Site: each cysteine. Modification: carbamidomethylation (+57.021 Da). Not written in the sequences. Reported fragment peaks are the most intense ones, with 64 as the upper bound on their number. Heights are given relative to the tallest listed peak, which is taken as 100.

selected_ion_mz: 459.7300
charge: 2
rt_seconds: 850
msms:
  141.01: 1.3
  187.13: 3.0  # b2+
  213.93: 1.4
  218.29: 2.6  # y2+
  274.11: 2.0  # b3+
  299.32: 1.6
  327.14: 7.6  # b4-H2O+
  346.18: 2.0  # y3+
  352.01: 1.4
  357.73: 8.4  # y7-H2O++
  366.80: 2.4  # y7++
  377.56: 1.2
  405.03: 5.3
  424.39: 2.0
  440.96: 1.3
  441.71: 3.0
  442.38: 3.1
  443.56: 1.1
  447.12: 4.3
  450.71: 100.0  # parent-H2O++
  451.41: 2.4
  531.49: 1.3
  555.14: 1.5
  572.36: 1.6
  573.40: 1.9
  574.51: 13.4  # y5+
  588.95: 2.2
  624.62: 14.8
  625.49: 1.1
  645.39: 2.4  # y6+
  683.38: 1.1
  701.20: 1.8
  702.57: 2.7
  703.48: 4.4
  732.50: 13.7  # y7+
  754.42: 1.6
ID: ADSADIQAK
Certainty: 99%
Modified residues: none; Formula: C37H63N11O16; Theoretical neutral mass: 917.4454 Da; Mass error: +0.0 ppm; Bonds covered: 5 of 8; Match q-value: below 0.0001; Order taken from the database: A1-D2, D5-I6, A8-K9

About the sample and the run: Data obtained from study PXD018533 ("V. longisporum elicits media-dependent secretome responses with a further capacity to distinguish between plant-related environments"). The sample material stems from Verticillium longisporum. Sample details: strain: Vl43; material: culture supernatant (exoproteome); medium: simulated xylem medium; time: 4 days in test medium after 4 days pre-culture. The digestion used trypsin. Acquisition details: instrument LTQ Orbitrap Velos, fragmentation CID. Fragment m/z values are accurate only to about 0.5.